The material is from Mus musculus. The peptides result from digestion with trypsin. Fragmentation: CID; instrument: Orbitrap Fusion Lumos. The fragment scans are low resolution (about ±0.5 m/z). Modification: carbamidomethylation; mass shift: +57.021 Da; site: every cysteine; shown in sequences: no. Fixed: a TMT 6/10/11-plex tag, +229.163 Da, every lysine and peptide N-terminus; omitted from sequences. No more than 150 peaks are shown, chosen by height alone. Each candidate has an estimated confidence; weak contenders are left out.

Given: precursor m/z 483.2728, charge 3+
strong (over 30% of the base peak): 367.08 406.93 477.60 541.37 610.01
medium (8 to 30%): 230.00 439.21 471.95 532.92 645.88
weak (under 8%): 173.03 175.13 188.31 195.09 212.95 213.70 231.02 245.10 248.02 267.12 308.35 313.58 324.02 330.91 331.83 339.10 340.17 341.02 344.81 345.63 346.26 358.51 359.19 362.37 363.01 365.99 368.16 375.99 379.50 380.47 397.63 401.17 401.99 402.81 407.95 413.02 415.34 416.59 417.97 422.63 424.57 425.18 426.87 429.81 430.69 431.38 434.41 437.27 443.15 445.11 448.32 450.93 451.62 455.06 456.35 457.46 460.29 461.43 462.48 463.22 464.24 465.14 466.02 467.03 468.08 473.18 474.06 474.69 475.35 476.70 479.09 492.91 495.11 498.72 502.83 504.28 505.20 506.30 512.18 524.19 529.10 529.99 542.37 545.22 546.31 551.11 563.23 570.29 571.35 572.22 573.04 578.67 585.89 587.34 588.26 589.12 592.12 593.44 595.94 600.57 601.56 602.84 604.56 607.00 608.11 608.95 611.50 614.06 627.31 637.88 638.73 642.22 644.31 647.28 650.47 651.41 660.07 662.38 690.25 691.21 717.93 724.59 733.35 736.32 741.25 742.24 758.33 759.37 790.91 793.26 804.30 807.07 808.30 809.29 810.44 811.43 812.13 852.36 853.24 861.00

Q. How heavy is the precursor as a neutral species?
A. It is 1446.797 Da, since (m/z − 1.00728) × 3 gives that value.

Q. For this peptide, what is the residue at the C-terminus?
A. Asparagine, i.e. N.

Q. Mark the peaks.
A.
y2-NH3: 212.95
y2: 230.00
a1: 339.10
b4++: 345.63
b1: 367.08
b1 13C: 368.16
b5++: 402.81
b7+++: 406.93
b6++: 431.38
b8+++: 439.21
precursor-H2O+++: 477.60
y8++: 541.37
b7++: 610.01
y4: 644.31
y5: 758.33
y5 13C: 759.37

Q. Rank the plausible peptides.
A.
  HPPENGKPN: near certain

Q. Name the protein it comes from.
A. Beta-2-microglobulin (B2m, P01887), residues 33 to 41.

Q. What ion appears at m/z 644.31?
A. m/z 644.31 is y4: the last 4 residues (GKPN), charge 1+.